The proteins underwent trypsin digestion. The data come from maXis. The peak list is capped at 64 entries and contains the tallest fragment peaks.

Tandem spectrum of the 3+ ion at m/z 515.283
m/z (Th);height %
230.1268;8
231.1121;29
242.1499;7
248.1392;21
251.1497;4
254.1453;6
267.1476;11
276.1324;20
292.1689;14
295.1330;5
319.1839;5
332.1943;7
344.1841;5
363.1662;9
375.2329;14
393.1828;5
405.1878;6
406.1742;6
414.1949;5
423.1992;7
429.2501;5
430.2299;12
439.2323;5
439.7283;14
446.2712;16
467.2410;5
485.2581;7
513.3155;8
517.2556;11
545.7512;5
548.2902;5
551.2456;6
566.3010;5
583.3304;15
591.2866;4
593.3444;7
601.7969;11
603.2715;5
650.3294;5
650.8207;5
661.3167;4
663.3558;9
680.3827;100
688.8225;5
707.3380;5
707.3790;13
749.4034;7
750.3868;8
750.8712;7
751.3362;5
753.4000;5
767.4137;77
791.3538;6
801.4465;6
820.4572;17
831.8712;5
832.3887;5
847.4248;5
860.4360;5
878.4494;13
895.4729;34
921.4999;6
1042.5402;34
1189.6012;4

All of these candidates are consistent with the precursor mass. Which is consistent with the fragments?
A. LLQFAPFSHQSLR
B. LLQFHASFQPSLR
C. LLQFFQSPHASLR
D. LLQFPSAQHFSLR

Best fit: C

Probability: 99%
Assigned peaks: 242.1499 internal-LQ | 248.1392 internal-QF-CO | 276.1324 internal-QF | 292.1689 y5²⁺ | 363.1662 internal-FQS | 375.2329 y3 | 423.1992 internal-QFF | 439.2323 y8-H2O²⁺ | 439.7283 y8-NH3²⁺ | 446.2712 y4 | 566.3010 y5-NH3 | 583.3304 y5 | 650.3294 y11-H2O²⁺ | 650.8207 y11-NH3²⁺ | 663.3558 y6-NH3 | 680.3827 y6 | 749.4034 y7-H2O | 750.3868 y7-NH3 | 767.4137 y7 | 878.4494 y8-NH3 | 895.4729 y8 | 1042.5402 y9 | 1189.6012 y10